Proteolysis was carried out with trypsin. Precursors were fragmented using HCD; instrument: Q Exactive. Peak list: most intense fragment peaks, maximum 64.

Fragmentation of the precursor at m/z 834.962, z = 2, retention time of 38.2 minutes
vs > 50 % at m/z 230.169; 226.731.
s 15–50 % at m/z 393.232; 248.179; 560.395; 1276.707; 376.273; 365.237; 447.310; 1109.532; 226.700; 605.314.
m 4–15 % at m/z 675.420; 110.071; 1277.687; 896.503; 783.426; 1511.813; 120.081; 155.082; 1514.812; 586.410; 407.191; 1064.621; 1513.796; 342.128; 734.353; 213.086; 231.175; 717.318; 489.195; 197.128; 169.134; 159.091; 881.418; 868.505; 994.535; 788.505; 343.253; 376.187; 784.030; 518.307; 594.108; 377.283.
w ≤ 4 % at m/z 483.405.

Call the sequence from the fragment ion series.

The precursor has m/z 834.962 and charge 2+, which gives a neutral mass of 1667.909 Da.

Here is the y series, read from the C-terminus and starting from water plus a proton (19.018):
y1 376.273: +357.255 = K(+229.16)
y2 447.310: +71.037 = A
y3 560.395: +113.085 = L/I
y4 675.420: +115.025 = D
y5 788.505: +113.085 = L/I
y7 1064.621: +276.116 = a gap consistent with E + F
y9 1276.707: +212.086 = a gap consistent with D + P
Mass difference, last y ion to MH+: 392.21 = Y with the terminal +229.16

Reading from the N-terminal end, the b series starts at a proton (1.007):
b1 393.232: +392.225 = Y with the terminal +229.16
b3 605.314: +212.082 = a gap consistent with D + P
b4 734.353: +129.039 = E
b5 881.418: +147.065 = F
b7 1109.532: +228.114 = a gap consistent with D + L/I, or E + V
From the final b ion to the full peptide (MH+, water subtracted): 541.37 = residues not identified by this step

So far the sequence reads [+229.1629]-Y[212.082 Da]EFLDLAK[+229.1629], with masses in place of the unread parts. L stands for leucine or isoleucine, which have the same mass.

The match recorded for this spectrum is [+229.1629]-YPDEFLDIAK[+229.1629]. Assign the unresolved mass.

- PD: calculated 212.080, observed 212.082
The peptide's calculated mass is 1667.918 Da.

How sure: near certain
Annotated peaks:
120.081  F immonium
230.169  intact tag
231.175  intact tag isotope
342.128  int PDE
365.237  a1
376.187  int FLD
376.273  y1
377.283  y1 isotope
393.232  b1
447.310  y2
489.195  int PDEF
560.395  y3
605.314  b3
675.420  y4
734.353  b4
788.505  y5
881.418  b5
1064.621  y7
1109.532  b7
1276.707  y9